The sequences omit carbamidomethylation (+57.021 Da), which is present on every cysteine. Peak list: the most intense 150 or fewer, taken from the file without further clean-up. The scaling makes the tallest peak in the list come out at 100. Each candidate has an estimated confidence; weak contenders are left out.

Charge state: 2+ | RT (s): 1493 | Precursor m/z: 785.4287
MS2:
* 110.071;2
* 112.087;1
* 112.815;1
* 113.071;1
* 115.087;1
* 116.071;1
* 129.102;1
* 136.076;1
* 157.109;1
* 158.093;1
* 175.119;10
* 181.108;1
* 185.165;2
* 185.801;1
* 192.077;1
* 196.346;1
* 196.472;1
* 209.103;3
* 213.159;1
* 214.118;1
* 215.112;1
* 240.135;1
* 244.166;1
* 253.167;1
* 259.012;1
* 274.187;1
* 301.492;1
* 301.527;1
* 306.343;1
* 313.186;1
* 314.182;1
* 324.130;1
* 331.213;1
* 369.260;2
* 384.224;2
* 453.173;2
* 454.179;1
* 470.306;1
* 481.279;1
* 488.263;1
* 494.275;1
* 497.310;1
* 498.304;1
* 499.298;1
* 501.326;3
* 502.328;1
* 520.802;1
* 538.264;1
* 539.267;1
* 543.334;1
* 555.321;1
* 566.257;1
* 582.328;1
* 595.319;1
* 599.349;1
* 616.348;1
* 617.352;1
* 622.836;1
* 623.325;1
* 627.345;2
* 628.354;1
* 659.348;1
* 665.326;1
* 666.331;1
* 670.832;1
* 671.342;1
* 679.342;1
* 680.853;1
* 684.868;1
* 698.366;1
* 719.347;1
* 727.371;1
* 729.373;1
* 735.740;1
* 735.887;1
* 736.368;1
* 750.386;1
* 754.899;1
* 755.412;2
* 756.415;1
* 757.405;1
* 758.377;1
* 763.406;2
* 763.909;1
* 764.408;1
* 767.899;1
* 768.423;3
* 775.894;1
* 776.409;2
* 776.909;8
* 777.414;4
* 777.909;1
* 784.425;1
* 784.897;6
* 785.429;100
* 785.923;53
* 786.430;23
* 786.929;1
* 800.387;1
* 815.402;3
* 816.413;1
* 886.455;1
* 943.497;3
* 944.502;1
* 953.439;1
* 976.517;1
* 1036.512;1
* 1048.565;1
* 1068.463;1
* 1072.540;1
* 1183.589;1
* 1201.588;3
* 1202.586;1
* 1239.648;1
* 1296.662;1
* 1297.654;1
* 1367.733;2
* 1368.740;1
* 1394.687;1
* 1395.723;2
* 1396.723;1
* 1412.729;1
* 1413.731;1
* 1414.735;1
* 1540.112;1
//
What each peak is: 112.087 [imm(R-NH3)], 136.076 [imm(Y)], 157.109 [y1-H2O], 158.093 [y1-NH3], 175.119 [y1], 185.165 [a2], 213.159 [b2], 274.187 [y2], 314.182 [y3-NH3], 331.213 [y3], 369.260 [b3], 470.306 [a4], 481.279 [b4-NH3], 488.263 [b8²⁺], 494.275 [y4], 498.304 [b4], 595.319 [y5], 599.349 [a5], 627.345 [b5], 628.354 [b5 13C], 670.832 [y11-NH3²⁺], 679.342 [y11²⁺], 698.366 [b12²⁺], 727.371 [y12-NH3²⁺], 735.887 [y12²⁺], 758.377 [y6], 776.409 [prec-H2O²⁺], 776.909 [prec-NH3²⁺], 777.414 [prec-NH3²⁺ 13C], 777.909 [prec-NH3²⁺ 13C2], 815.402 [y7], 816.413 [y7 13C], 943.497 [y8], 944.502 [y8 13C], 1072.540 [y9], 1201.588 [y10], 1202.586 [y10 13C], 1239.648 [b10], 1296.662 [b11], 1297.654 [b11 13C], 1367.733 [a12], 1368.740 [a12 13C], 1395.723 [b12], 1396.723 [b12 13C]
Putative peptide: VLREEKGYTYGVR
Estimated confidence: confident, 99%
Modifications: none | Theoretical neutral mass: 1568.8311 Da | Precursor mass error: +7.5 ppm | Intensity explained: 21% | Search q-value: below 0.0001 | Taxon: Streptomyces peucetius | Precursor neutral mass: 1568.843 Da
Further peaks fit a co-eluting peptide: AHDEIVATDDGIRR [z=2] - 209.103 [b2], 324.130 [b3], 453.173 [b4], 501.326 [y4], 566.257 [b5], 616.348 [y5], 665.326 [b6]

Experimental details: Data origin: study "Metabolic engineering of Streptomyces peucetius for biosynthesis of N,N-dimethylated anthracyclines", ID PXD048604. The analysed material came from Streptomyces peucetius subsp. caesius. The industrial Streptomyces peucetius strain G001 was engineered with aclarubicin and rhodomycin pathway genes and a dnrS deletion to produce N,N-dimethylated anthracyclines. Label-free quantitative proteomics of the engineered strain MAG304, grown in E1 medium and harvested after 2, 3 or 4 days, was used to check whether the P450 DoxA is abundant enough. The digest was prepared with trypsin. Spectra were recorded on Q Exactive HF using HCD fragmentation.